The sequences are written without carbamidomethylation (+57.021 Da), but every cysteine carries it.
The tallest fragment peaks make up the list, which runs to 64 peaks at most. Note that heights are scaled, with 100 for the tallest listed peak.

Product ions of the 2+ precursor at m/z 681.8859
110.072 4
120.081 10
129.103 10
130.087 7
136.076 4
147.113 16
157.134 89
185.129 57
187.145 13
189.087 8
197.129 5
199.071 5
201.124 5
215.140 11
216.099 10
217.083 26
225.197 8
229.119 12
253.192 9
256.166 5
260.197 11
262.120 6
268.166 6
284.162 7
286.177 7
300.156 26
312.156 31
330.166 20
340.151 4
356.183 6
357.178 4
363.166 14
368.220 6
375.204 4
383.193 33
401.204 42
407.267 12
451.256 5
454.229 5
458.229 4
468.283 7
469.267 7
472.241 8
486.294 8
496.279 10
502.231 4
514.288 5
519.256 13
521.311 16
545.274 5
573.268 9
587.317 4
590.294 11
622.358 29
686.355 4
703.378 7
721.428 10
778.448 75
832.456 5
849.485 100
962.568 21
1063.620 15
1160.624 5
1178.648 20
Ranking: {"ALDTLAGVTNFIK": "99%"}
Modifications: none
Monoisotopic mass: 1361.7555 Da
Explained intensity: 85%
Bonds covered: 11 of 12
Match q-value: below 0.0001
Labelled peaks: y(1) = 147.113; y(2) = 260.197; y(3) = 407.267; y(4) = 521.311; y(5) = 622.358; y(6) = 721.428; y(7) = 778.448; y(8) = 849.485; y(9) = 962.568; y(10) = 1063.620; y(11) = 1178.648; b(2) = 185.129; b(3) = 300.156; b(4) = 401.204; b(5) = 514.288; y(1)-H2O = 129.103; y(1)-NH3 = 130.087; y(8)-NH3 = 832.456; y(11)-H2O = 1160.624; b(4)-H2O = 383.193; b(5)-H2O = 496.279; a(2) = 157.134; a(5) = 486.294; TL-CO internal = 187.145; DT-CO internal = 189.087; TL-H2O internal = 197.129; DT-H2O internal = 199.071; VT internal = 201.124; TL internal = 215.140; TN internal = 216.099; DT internal = 217.083; LD internal = 229.119; NF internal = 262.120; TLA-H2O internal = 268.166; TLA internal = 286.177; LDT-H2O internal = 312.156; LDT internal = 330.166; TNF internal = 363.166; NFI internal = 375.204; imm F = 120.081

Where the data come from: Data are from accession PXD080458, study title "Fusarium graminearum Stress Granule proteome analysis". The sample was obtained from Fusarium graminearum. Experimental condition: extract: stress granule-enriched fraction. The protein sample was treated with trypsin for digestion. Instrument = Q Exactive.